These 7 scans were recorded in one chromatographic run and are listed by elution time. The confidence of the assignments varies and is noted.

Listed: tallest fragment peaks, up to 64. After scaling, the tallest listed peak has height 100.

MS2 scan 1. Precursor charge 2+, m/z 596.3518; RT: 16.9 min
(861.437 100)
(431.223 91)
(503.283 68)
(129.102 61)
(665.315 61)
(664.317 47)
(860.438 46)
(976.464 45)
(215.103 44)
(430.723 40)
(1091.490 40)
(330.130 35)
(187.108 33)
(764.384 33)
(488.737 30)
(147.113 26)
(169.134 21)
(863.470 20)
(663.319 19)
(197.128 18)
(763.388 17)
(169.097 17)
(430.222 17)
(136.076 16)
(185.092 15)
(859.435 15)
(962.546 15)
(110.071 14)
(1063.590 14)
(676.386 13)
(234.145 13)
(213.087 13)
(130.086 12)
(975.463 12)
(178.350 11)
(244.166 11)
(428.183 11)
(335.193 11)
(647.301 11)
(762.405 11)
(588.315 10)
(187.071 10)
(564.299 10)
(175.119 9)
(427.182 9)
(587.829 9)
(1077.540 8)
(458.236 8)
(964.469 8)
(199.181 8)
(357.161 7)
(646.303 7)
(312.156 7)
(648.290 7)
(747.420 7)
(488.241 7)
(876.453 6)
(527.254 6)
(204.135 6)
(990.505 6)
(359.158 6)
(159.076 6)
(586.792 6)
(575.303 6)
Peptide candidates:
#1 KTVTVSSLTAGK - leaning
Neutral mass: 1190.689 Da
Matched peaks:
(861.437 100) <unknown>
(431.223 91) <unknown>
(503.283 68) <unknown>
(129.102 61) <y1-H2O>
(665.315 61) <unknown>
(664.317 47) <unknown>
(860.438 46) <unknown>
(976.464 45) <unknown>
(215.103 44) <unknown>
(430.723 40) <unknown>
(1091.490 40) <unknown>
(330.130 35) <unknown>
(187.108 33) <y2-NH3>
(764.384 33) <unknown>
(488.737 30) <unknown>
(147.113 26) <y1>
(169.134 21) <unknown>
(863.470 20) <y9>
(663.319 19) <unknown>
(197.128 18) <unknown>
(763.388 17) <unknown>
(169.097 17) <unknown>
(430.222 17) <unknown>
(136.076 16) <unknown>
(185.092 15) <unknown>
(859.435 15) <unknown>
(962.546 15) <y10>
(110.071 14) <unknown>
(1063.590 14) <y11>
(676.386 13) <unknown>
(234.145 13) <unknown>
(213.087 13) <unknown>
(130.086 12) <y1-NH3>
(975.463 12) <unknown>
(178.350 11) <unknown>
(244.166 11) <unknown>
(428.183 11) <unknown>
(335.193 11) <unknown>
(647.301 11) <unknown>
(762.405 11) <unknown>
(588.315 10) <unknown>
(187.071 10) <unknown>
(564.299 10) <unknown>
(175.119 9) <unknown>
(427.182 9) <unknown>
(587.829 9) <prec-NH3^2>
(1077.540 8) <unknown>
(458.236 8) <unknown>
(964.469 8) <unknown>
(199.181 8) <unknown>
(357.161 7) <unknown>
(646.303 7) <unknown>
(312.156 7) <unknown>
(648.290 7) <unknown>
(747.420 7) <unknown>
(488.241 7) <unknown>
(876.453 6) <unknown>
(527.254 6) <unknown>
(204.135 6) <y2>
(990.505 6) <unknown>
(359.158 6) <unknown>
(159.076 6) <unknown>
(586.792 6) <unknown>
(575.303 6) <unknown>

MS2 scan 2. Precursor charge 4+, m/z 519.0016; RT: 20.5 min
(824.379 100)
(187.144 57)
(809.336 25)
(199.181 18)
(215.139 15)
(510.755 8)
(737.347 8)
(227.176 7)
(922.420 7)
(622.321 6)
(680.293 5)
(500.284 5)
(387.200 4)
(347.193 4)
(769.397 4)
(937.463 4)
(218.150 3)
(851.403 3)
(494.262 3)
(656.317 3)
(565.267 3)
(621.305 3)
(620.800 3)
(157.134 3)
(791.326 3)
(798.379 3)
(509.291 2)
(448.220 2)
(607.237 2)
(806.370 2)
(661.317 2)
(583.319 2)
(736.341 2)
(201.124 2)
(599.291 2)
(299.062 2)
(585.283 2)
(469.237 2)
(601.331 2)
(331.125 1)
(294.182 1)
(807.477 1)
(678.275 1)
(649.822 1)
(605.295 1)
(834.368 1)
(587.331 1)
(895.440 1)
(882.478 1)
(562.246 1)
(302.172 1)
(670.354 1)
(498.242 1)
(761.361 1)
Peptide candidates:
#1 RTEITC(cam)AAC(cam)DGHLGHVFK selected as M+1 - fairly confident
PTMs: carbamidomethylation on C6 and carbamidomethylation on C9
Share of listed intensity explained: 9%
Bonds covered: 8 of 17
Neutral mass: 2071.977 Da (M+1 peak)
Stretches of unproven order: R1-E3, C9-L13, G14-V16, F17-K18
Matched peaks:
(824.379 100) <unknown>
(187.144 57) <unknown>
(809.336 25) <unknown>
(199.181 18) <unknown>
(215.139 15) <unknown>
(510.755 8) <unknown>
(737.347 8) <unknown>
(227.176 7) <unknown>
(922.420 7) <unknown>
(622.321 6) <unknown>
(680.293 5) <unknown>
(500.284 5) <b4>
(387.200 4) <b3>
(347.193 4) <unknown>
(769.397 4) <unknown>
(937.463 4) <unknown>
(218.150 3) <unknown>
(851.403 3) <unknown>
(494.262 3) <unknown>
(656.317 3) <y12^2>
(565.267 3) <unknown>
(621.305 3) <y11^2 13C>
(620.800 3) <y11^2>
(157.134 3) <unknown>
(791.326 3) <unknown>
(798.379 3) <unknown>
(509.291 2) <unknown>
(448.220 2) <unknown>
(607.237 2) <unknown>
(806.370 2) <unknown>
(661.317 2) <unknown>
(583.319 2) <b5-H2O>
(736.341 2) <y13^2>
(201.124 2) <unknown>
(599.291 2) <unknown>
(299.062 2) <unknown>
(585.283 2) <y10^2>
(469.237 2) <unknown>
(601.331 2) <b5>
(331.125 1) <unknown>
(294.182 1) <y2>
(807.477 1) <unknown>
(678.275 1) <b12-NH3^2>
(649.822 1) <unknown>
(605.295 1) <unknown>
(834.368 1) <unknown>
(587.331 1) <y5>
(895.440 1) <unknown>
(882.478 1) <unknown>
(562.246 1) <unknown>
(302.172 1) <unknown>
(670.354 1) <unknown>
(498.242 1) <unknown>
(761.361 1) <b6>

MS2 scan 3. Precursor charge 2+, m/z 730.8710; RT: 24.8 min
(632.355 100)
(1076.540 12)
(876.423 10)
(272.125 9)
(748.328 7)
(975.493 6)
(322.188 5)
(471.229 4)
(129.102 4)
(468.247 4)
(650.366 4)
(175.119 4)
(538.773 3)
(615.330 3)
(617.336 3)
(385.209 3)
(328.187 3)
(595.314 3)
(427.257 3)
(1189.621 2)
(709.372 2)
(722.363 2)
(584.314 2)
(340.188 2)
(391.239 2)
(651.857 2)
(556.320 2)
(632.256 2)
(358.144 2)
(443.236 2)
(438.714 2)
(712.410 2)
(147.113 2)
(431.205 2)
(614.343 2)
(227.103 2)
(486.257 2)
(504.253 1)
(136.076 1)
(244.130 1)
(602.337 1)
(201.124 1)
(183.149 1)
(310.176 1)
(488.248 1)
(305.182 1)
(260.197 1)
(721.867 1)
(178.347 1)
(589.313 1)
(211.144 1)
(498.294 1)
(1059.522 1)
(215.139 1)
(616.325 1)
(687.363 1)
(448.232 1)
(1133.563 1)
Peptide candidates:
#1 (carb)-DIITVKDEQNSR - leaning
Neutral mass: 1459.727 Da
Matched peaks:
(632.355 100) <unknown>
(1076.540 12) <y9>
(876.423 10) <y7>
(272.125 9) <b2>
(748.328 7) <y6>
(975.493 6) <y8>
(322.188 5) <unknown>
(471.229 4) <unknown>
(129.102 4) <unknown>
(468.247 4) <b4-H2O>
(650.366 4) <unknown>
(175.119 4) <y1>
(538.773 3) <y9^2>
(615.330 3) <unknown>
(617.336 3) <unknown>
(385.209 3) <b3>
(328.187 3) <unknown>
(595.314 3) <y10^2>
(427.257 3) <unknown>
(1189.621 2) <y10>
(709.372 2) <unknown>
(722.363 2) <prec-NH3^2>
(584.314 2) <unknown>
(340.188 2) <unknown>
(391.239 2) <unknown>
(651.857 2) <y11^2>
(556.320 2) <unknown>
(632.256 2) <unknown>
(358.144 2) <unknown>
(443.236 2) <unknown>
(438.714 2) <y7^2>
(712.410 2) <unknown>
(147.113 2) <unknown>
(431.205 2) <unknown>
(614.343 2) <unknown>
(227.103 2) <unknown>
(486.257 2) <b4>
(504.253 1) <y4>
(136.076 1) <unknown>
(244.130 1) <a2>
(602.337 1) <unknown>
(201.124 1) <unknown>
(183.149 1) <unknown>
(310.176 1) <unknown>
(488.248 1) <y8^2>
(305.182 1) <unknown>
(260.197 1) <unknown>
(721.867 1) <prec-H2O^2>
(178.347 1) <unknown>
(589.313 1) <unknown>
(211.144 1) <unknown>
(498.294 1) <unknown>
(1059.522 1) <y9-NH3>
(215.139 1) <unknown>
(616.325 1) <unknown>
(687.363 1) <unknown>
(448.232 1) <unknown>
(1133.563 1) <unknown>

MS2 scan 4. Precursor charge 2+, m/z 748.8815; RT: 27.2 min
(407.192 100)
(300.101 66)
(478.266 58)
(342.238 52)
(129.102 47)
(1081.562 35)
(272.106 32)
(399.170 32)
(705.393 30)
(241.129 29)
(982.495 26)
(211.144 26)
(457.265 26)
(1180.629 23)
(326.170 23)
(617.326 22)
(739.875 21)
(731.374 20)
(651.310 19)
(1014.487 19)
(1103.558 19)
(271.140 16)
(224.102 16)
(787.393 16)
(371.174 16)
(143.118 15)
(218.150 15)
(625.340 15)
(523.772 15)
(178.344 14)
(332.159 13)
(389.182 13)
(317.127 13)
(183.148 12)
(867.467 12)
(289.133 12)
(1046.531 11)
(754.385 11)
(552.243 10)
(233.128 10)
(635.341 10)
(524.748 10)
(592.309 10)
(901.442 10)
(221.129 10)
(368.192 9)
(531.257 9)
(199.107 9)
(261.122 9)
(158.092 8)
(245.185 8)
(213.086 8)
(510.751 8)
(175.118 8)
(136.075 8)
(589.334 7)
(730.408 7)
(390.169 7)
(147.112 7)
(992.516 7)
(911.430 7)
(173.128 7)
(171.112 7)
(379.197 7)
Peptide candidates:
#1 (cam)-QMVVDIEGHVNKA - tentative
#2 QM(cam)VVDIEGHVNKA - doubtful
Neutral mass: 1495.748 Da
Matched peaks (best match):
(407.192 100) <unknown>
(300.101 66) <b2-NH3>
(478.266 58) <unknown>
(342.238 52) <unknown>
(129.102 47) <unknown>
(1081.562 35) <y10>
(272.106 32) <unknown>
(399.170 32) <b3-NH3>
(705.393 30) <unknown>
(241.129 29) <unknown>
(982.495 26) <y9>
(211.144 26) <unknown>
(457.265 26) <unknown>
(1180.629 23) <y11>
(326.170 23) <unknown>
(617.326 22) <unknown>
(739.875 21) <prec-H2O^2>
(731.374 20) <unknown>
(651.310 19) <unknown>
(1014.487 19) <unknown>
(1103.558 19) <unknown>
(271.140 16) <unknown>
(224.102 16) <unknown>
(787.393 16) <unknown>
(371.174 16) <unknown>
(143.118 15) <unknown>
(218.150 15) <y2>
(625.340 15) <y6>
(523.772 15) <unknown>
(178.344 14) <unknown>
(332.159 13) <unknown>
(389.182 13) <unknown>
(317.127 13) <b2>
(183.148 12) <unknown>
(867.467 12) <y8>
(289.133 12) <a2>
(1046.531 11) <unknown>
(754.385 11) <y7>
(552.243 10) <unknown>
(233.128 10) <unknown>
(635.341 10) <unknown>
(524.748 10) <b9-H2O^2>
(592.309 10) <unknown>
(901.442 10) <unknown>
(221.129 10) <unknown>
(368.192 9) <unknown>
(531.257 9) <unknown>
(199.107 9) <unknown>
(261.122 9) <unknown>
(158.092 8) <a1>
(245.185 8) <unknown>
(213.086 8) <unknown>
(510.751 8) <unknown>
(175.118 8) <unknown>
(136.075 8) <unknown>
(589.334 7) <unknown>
(730.408 7) <unknown>
(390.169 7) <unknown>
(147.112 7) <unknown>
(992.516 7) <unknown>
(911.430 7) <b8-H2O>
(173.128 7) <unknown>
(171.112 7) <unknown>
(379.197 7) <unknown>

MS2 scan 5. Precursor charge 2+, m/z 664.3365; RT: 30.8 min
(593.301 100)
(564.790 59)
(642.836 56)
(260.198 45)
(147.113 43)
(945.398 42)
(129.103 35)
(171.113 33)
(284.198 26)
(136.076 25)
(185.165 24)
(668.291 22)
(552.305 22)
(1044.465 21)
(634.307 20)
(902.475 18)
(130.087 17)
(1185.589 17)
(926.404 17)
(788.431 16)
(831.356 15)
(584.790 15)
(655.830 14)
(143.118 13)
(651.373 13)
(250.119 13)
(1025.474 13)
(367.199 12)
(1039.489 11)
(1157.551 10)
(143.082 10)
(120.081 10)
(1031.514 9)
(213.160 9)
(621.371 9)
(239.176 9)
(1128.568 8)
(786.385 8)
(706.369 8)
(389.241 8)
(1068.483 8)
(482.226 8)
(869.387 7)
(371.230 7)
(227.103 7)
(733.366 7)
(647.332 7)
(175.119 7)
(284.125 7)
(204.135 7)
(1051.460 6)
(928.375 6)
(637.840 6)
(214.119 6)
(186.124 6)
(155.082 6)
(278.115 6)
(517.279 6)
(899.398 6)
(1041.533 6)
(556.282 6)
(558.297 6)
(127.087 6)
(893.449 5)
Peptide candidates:
#1 (carb)-VGPENHVYELK - fairly confident
PTMs: carbamylation on the N-terminus
Share of listed intensity explained: 51%
Bonds covered: 10 of 10
Neutral mass: 1326.658 Da
Stretches of unproven order: none
Matched peaks:
(593.301 100) <y10^2>
(564.790 59) <y9^2>
(642.836 56) <unknown>
(260.198 45) <y2>
(147.113 43) <y1>
(945.398 42) <unknown>
(129.103 35) <y1-H2O>
(171.113 33) <unknown>
(284.198 26) <unknown>
(136.076 25) <Y immonium>
(185.165 24) <unknown>
(668.291 22) <unknown>
(552.305 22) <y4>
(1044.465 21) <unknown>
(634.307 20) <unknown>
(902.475 18) <y7>
(130.087 17) <y1-NH3>
(1185.589 17) <y10>
(926.404 17) <unknown>
(788.431 16) <y6>
(831.356 15) <unknown>
(584.790 15) <y10-NH3^2>
(655.830 14) <prec-NH3^2>
(143.118 13) <unknown>
(651.373 13) <y5>
(250.119 13) <unknown>
(1025.474 13) <unknown>
(367.199 12) <unknown>
(1039.489 11) <unknown>
(1157.551 10) <unknown>
(143.082 10) <b1>
(120.081 10) <unknown>
(1031.514 9) <y8>
(213.160 9) <unknown>
(621.371 9) <unknown>
(239.176 9) <unknown>
(1128.568 8) <y9>
(786.385 8) <unknown>
(706.369 8) <unknown>
(389.241 8) <y3>
(1068.483 8) <b9>
(482.226 8) <unknown>
(869.387 7) <unknown>
(371.230 7) <y3-H2O>
(227.103 7) <int(PE)>
(733.366 7) <unknown>
(647.332 7) <unknown>
(175.119 7) <unknown>
(284.125 7) <int(GPE)>
(204.135 7) <unknown>
(1051.460 6) <b9-NH3>
(928.375 6) <unknown>
(637.840 6) <unknown>
(214.119 6) <unknown>
(186.124 6) <unknown>
(155.082 6) <int(GP)>
(278.115 6) <unknown>
(517.279 6) <unknown>
(899.398 6) <unknown>
(1041.533 6) <unknown>
(556.282 6) <unknown>
(558.297 6) <unknown>
(127.087 6) <int(GP-CO)>
(893.449 5) <unknown>

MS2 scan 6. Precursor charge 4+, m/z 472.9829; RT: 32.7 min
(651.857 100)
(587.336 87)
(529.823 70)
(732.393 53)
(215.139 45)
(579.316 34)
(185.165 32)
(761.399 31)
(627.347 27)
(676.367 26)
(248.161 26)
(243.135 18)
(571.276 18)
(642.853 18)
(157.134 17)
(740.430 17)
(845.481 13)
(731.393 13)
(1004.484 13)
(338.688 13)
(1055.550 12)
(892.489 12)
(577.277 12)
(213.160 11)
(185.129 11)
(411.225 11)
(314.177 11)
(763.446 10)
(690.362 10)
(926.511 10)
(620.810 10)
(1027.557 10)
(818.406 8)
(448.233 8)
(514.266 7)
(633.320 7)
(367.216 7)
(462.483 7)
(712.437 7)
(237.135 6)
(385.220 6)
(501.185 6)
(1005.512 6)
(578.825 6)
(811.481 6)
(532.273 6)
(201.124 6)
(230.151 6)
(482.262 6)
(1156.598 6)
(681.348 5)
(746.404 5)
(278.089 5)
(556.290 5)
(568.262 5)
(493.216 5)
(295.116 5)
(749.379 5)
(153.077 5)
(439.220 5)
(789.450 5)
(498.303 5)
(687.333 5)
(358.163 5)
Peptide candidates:
#1 (carb)-HGGPGSIVHWHLEYEK - doubtful
Neutral mass: 1887.902 Da
Matched peaks:
(651.857 100) <unknown>
(587.336 87) <unknown>
(529.823 70) <unknown>
(732.393 53) <unknown>
(215.139 45) <unknown>
(579.316 34) <unknown>
(185.165 32) <unknown>
(761.399 31) <unknown>
(627.347 27) <unknown>
(676.367 26) <unknown>
(248.161 26) <unknown>
(243.135 18) <unknown>
(571.276 18) <y8^2>
(642.853 18) <unknown>
(157.134 17) <unknown>
(740.430 17) <unknown>
(845.481 13) <unknown>
(731.393 13) <unknown>
(1004.484 13) <y7>
(338.688 13) <unknown>
(1055.550 12) <unknown>
(892.489 12) <unknown>
(577.277 12) <unknown>
(213.160 11) <unknown>
(185.129 11) <unknown>
(411.225 11) <unknown>
(314.177 11) <unknown>
(763.446 10) <unknown>
(690.362 10) <unknown>
(926.511 10) <unknown>
(620.810 10) <y9^2>
(1027.557 10) <unknown>
(818.406 8) <y6>
(448.233 8) <unknown>
(514.266 7) <unknown>
(633.320 7) <unknown>
(367.216 7) <unknown>
(462.483 7) <unknown>
(712.437 7) <unknown>
(237.135 6) <unknown>
(385.220 6) <unknown>
(501.185 6) <unknown>
(1005.512 6) <unknown>
(578.825 6) <unknown>
(811.481 6) <unknown>
(532.273 6) <y13^3>
(201.124 6) <unknown>
(230.151 6) <unknown>
(482.262 6) <unknown>
(1156.598 6) <unknown>
(681.348 5) <y5>
(746.404 5) <unknown>
(278.089 5) <unknown>
(556.290 5) <unknown>
(568.262 5) <y4>
(493.216 5) <unknown>
(295.116 5) <b3>
(749.379 5) <y12^2>
(153.077 5) <a1>
(439.220 5) <y3>
(789.450 5) <unknown>
(498.303 5) <unknown>
(687.333 5) <unknown>
(358.163 5) <unknown>

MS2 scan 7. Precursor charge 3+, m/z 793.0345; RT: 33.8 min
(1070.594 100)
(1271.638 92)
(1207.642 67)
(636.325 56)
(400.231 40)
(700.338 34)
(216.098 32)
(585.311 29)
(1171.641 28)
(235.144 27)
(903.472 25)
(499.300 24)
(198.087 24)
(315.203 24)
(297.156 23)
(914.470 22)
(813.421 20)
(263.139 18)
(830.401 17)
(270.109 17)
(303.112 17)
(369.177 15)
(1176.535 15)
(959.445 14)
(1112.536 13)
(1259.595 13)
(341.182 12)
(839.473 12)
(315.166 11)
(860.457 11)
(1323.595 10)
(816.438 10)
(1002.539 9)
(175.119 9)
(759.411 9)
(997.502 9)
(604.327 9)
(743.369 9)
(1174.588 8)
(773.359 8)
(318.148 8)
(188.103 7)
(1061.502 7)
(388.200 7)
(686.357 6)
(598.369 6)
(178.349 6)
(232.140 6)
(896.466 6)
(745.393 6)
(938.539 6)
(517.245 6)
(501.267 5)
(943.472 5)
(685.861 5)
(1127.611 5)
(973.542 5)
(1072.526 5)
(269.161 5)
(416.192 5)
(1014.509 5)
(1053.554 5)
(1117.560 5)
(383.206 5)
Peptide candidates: none found
Neutral mass: 2376.082 Da

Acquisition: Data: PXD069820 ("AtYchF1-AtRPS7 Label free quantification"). The sample was obtained from Arabidopsis thaliana. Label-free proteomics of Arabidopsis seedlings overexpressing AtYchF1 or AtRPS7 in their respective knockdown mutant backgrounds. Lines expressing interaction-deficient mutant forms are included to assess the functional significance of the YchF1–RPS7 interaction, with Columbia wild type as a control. The sample: material: whole seedlings; time: 11 days old. Digestion of the proteins employed trypsin. Mass spectrometer Orbitrap Fusion Lumos, fragmentation HCD.